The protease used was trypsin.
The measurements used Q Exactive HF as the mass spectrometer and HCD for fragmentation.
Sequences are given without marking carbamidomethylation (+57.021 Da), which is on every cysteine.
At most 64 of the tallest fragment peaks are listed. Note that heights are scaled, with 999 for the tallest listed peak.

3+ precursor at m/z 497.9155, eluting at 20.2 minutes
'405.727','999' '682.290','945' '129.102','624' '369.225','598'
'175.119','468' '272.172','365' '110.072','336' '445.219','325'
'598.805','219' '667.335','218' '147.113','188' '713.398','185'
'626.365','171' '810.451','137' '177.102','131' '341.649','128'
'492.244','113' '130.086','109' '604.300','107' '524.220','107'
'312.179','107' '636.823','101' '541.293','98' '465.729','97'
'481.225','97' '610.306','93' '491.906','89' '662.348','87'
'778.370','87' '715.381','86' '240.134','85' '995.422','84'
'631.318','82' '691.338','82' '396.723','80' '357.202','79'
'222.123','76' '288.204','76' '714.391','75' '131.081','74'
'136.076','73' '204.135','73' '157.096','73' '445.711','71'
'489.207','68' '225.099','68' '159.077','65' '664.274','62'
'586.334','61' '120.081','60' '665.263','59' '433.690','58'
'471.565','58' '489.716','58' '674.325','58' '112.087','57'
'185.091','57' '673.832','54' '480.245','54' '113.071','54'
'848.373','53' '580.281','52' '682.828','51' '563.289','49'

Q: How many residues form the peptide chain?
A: 13 residues.

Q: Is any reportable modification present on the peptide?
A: No modifications to list.

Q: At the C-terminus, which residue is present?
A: It is arginine (R).

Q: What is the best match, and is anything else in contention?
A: GTHDRDPSEKPPR (99%)

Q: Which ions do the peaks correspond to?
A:
| m/z | ion |
|---|---|
| 110.072 | imm. H |
| 112.087 | imm. R-NH3 |
| 131.081 | a2 |
| 157.096 | internal PS-CO |
| 159.077 | b2 |
| 175.119 | y1 |
| 185.091 | internal PS |
| 272.172 | y2 |
| 341.649 | b6²⁺ |
| 357.202 | y6²⁺ |
| 369.225 | y3 |
| 396.723 | y7-H2O²⁺ |
| 405.727 | y7²⁺ |
| 433.690 | b8²⁺ |
| 489.207 | b9-H2O²⁺ |
| 491.906 | parent-H2O³⁺ |
| 492.244 | parent-NH3³⁺ |
| 524.220 | internal HDRD |
| 541.293 | y9²⁺ |
| 598.805 | y10²⁺ |
| 626.365 | y5 |
| 664.274 | b6-H2O |
| 665.263 | b6-NH3 |
| 667.335 | y11²⁺ |
| 682.290 | b6 |
| 713.398 | y6 |
| 810.451 | y7 |
| 848.373 | b8-H2O |
| 995.422 | b9 |

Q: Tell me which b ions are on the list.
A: b2, b6, b8 and b9.

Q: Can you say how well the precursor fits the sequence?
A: The expected m/z is 497.9148, making the error +1.4 ppm.

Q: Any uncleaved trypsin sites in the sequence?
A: missed=1; after R5.